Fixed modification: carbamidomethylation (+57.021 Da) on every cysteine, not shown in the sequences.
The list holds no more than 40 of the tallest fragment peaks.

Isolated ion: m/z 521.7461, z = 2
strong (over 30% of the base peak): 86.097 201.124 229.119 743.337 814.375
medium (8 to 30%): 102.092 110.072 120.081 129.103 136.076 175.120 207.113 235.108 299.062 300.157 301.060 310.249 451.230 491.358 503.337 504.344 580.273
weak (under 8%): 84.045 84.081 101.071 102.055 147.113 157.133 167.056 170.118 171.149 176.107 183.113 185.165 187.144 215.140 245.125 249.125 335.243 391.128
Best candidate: DLAYEFER (confident, 99%)
Modified residues: none | Elemental formula: C47H67N11O16 | Precursor mass error: +0.9 ppm | Matched intensity: 70% | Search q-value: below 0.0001 | Protein: RRM domain-containing protein (BJF96_g998, A0A2J8DWL0) | Precursor neutral mass: 1041.478 Da
Peak identities: 84.045 E-H2O immonium, 86.097 L/I immonium, 102.055 E immonium, 120.081 F immonium, 136.076 Y immonium, 175.120 y1, 201.124 a2, 207.113 int(AY-CO), 229.119 b2, 235.108 int(AY), 300.157 b3, 451.230 y3, 580.273 y4, 743.337 y5, 814.375 y6

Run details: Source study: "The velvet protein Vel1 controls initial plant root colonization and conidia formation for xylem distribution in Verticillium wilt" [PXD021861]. The sample under study is from Verticillium dahliae JR2. Sample details: strain: JR2; material: mycelium; medium: potato dextrose medium; time: 72 h growth; extract: GFP-Trap affinity pull-down. Enzyme used for proteolysis: trypsin. Tandem mass spectra were obtained on Q Exactive HF. Multiply charged fragments may be listed at their singly charged m/z, since the data were charge-deconvoluted.